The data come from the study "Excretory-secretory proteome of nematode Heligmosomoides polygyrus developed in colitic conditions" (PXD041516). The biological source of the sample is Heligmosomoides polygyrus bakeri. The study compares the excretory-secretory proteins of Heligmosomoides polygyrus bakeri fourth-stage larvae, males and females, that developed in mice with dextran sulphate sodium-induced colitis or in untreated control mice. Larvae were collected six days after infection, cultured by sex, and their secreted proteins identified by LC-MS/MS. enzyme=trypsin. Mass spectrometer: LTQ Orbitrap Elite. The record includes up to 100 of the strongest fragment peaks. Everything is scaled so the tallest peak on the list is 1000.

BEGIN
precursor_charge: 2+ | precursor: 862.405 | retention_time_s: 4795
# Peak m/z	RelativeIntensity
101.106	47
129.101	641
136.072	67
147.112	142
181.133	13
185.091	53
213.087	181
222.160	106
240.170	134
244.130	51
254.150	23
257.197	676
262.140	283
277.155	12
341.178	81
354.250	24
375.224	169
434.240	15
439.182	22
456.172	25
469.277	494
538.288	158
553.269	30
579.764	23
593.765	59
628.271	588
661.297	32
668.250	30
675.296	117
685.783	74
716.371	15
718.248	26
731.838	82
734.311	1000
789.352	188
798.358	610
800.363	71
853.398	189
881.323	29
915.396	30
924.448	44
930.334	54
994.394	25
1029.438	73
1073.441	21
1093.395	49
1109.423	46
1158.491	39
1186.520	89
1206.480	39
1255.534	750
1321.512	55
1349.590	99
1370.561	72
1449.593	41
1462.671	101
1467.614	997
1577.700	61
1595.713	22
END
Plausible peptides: {"KKPDPENDC[+45.9877]IYLDK": 0.99}
Modifications: methylthio (MMTS) blocking on C9; Chemical formula: C74H118N18O25S2; Monoisotopic mass: 1722.7957 Da; Bonds covered: 13 of 13; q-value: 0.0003; Protein: TFIIIC_sub6 domain-containing protein (HPBE_LOCUS10155, A0A183FQV5); Organism: Heligmosomoides polygyrus; Order not fixed by the main ion series: none
Fragment matches: 101.106 [a1] | 129.101 [y1-H2O] | 147.112 [y1] | 185.091 [internal-PD-CO] | 213.087 [internal-PD] | 240.170 [b2-NH3] | 244.130 [y2-H2O] | 257.197 [b2] | 262.140 [y2] | 277.155 [internal-IY] | 354.250 [b3] | 375.224 [y3] | 439.182 [internal-PDPE] | 456.172 [internal-DPEN] | 469.277 [b4] | 538.288 [y4] | 593.765 [b10²⁺] | 628.271 [y10²⁺] | 668.250 [internal-PDPEND] | 675.296 [b11²⁺] | 685.783 [y11²⁺] | 731.838 [b12²⁺] | 734.311 [y12²⁺] | 789.352 [b13²⁺] | 798.358 [y13²⁺] | 800.363 [y6] | 853.398 [parent-H2O²⁺] | 915.396 [y7] | 924.448 [b8] | 1029.438 [y8] | 1073.441 [b9] | 1158.491 [y9] | 1186.520 [b10] | 1255.534 [y10] | 1349.590 [b11] | 1370.561 [y11] | 1449.593 [y12-H2O] | 1462.671 [b12] | 1467.614 [y12] | 1577.700 [b13] | 1595.713 [y13]